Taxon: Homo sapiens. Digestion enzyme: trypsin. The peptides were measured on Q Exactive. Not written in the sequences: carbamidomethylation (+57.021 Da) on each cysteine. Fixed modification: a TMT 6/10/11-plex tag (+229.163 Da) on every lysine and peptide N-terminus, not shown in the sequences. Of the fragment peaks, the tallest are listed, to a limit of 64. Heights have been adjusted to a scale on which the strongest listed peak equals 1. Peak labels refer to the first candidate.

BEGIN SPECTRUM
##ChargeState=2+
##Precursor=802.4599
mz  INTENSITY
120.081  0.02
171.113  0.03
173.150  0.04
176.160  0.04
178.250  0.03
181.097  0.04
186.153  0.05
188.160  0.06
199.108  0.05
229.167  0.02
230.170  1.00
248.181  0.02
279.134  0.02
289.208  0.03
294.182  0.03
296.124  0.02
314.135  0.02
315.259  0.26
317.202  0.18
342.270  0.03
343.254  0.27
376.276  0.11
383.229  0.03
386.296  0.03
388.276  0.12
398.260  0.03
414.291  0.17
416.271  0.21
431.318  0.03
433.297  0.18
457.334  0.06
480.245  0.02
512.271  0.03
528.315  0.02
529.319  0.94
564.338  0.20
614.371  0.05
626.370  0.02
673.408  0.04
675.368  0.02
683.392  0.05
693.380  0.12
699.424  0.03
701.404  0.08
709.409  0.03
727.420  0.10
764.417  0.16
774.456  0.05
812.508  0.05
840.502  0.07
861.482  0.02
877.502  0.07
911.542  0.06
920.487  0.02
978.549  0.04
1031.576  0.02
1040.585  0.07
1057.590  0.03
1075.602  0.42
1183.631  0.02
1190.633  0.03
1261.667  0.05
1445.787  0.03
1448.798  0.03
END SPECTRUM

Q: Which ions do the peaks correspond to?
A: cleaved tag (230.170), b3 (529.319), y8 (1075.602), b1 (343.254), a1 (315.259), y2-17 (416.271), y3 (564.338), y2 (433.297), b2 (414.291), y5 (764.417), y4 (693.380), y1 (376.276), b5 (727.420), b6 (840.502), y6 (877.502), b8 (1040.585), b7 (911.542), y10 (1261.667), a6 (812.508), int(PT) (199.108), int(PT-18) (181.097), y7 (978.549), y9 (1190.633), y8-18 (1057.590), b5-18 (709.409), int(PTLAE) (512.271), a2 (386.296), a5 (699.424), int(PTLA) (383.229), int(PT-28) (171.113), int(DPT) (314.135), y4-18 (675.368), int(DPT-18) (296.124), b4 (626.370)

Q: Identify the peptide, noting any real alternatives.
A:
1. IADPTLAEMGK (99%)